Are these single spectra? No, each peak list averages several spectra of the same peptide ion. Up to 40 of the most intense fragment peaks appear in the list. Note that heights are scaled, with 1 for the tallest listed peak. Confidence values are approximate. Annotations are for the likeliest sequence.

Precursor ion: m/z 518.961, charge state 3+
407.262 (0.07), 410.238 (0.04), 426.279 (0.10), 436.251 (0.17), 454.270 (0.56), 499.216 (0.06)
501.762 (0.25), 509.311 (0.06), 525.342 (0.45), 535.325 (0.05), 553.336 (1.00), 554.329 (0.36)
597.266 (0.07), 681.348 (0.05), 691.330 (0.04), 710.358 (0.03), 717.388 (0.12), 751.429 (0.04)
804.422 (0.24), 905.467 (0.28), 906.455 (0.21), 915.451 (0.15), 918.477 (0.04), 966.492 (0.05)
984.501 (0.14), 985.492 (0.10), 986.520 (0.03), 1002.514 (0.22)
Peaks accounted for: 407.262 is y(3), 554.329 is y(4), 717.388 is y(5), 804.422 is y(6), 905.467 is y(7), 1002.514 is y(8), 501.762 is y(8)++, 454.270 is b(4), 553.336 is b(5), 751.429 is b(7), 985.492 is y(8)-NH3, 436.251 is b(4)-H2O, 535.325 is b(5)-H2O, 984.501 is b(9)-NH3, 426.279 is a(4), 525.342 is a(5), 499.216 is TSYF internal, 906.455 is y(7) isotope
Rank 1: RPVTVPTSYFIFK, probability 99%
Modified residues: none
Formula: C76H115N17O18
Intensity explained: 89%
Cleavages seen: 7 of 12
Order taken from the database: R1-T4, I11-K13

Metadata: Source organism: Zea mays. MS/MS fragmentation: CID.